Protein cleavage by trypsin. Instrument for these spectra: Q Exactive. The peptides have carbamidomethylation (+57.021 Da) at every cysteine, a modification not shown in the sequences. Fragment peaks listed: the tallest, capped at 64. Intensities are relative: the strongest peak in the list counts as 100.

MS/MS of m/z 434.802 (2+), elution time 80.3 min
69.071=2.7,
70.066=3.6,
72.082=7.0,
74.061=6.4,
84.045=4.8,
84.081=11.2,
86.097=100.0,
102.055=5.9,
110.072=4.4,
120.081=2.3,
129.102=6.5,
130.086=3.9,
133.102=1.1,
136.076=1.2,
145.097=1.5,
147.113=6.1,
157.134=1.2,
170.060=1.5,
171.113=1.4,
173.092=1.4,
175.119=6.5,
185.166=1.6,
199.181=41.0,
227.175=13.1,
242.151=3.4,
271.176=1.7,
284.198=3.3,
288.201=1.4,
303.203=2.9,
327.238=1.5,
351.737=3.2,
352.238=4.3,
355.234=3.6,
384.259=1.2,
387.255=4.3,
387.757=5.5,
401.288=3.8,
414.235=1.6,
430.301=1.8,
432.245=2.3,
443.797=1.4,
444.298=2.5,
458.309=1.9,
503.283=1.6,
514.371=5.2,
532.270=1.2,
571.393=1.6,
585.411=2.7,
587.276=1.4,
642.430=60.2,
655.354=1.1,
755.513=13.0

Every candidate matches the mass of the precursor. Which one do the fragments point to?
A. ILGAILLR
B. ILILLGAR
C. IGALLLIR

Selected: A, ILGAILLR.

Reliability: 0.99
Matched peaks:
86.097  Imm-L/I
642.430  y6
199.181  a2
227.175  b2
755.513  y7
175.119  y1
514.371  y4
401.288  y3
355.234  b4
242.151  LGA internal
284.198  b3
585.411  y5
271.176  y2-NH3
327.238  a4
171.113  LG internal
288.201  y2
384.259  y3-NH3